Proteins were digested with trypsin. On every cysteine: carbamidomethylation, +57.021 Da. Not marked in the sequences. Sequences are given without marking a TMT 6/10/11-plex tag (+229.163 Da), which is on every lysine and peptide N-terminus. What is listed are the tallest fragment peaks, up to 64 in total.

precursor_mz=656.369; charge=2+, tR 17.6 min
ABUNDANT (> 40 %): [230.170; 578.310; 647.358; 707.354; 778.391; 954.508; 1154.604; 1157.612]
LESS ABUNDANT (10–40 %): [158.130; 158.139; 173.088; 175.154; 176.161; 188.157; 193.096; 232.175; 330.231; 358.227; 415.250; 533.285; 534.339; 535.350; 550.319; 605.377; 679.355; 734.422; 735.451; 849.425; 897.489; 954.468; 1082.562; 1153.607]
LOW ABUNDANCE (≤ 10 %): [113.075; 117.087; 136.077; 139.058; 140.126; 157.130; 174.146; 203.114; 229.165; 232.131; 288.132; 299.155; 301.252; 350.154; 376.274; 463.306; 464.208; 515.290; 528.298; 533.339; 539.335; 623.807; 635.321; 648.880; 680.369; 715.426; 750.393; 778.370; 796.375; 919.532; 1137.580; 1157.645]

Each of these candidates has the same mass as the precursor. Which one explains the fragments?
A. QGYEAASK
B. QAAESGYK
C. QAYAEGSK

A, QGYEAASK. Count the b and y ions that match: 13 for A, 4 for B and 5 for C.

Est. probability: 99%
Fragment ions: Imm-Y (136.077); intact tag (230.170); a1 (330.231); b1 (358.227); y1 (376.274); b2 (415.250); y2 (463.306); y3 (534.339); a3 (550.319); b3 (578.310); y4 (605.377); parent-H2O²⁺ (647.358); a4 (679.355); b4 (707.354); y5 (734.422); a5 (750.393); b5 (778.391); b6 (849.425); y6 (897.489); y7 (954.508)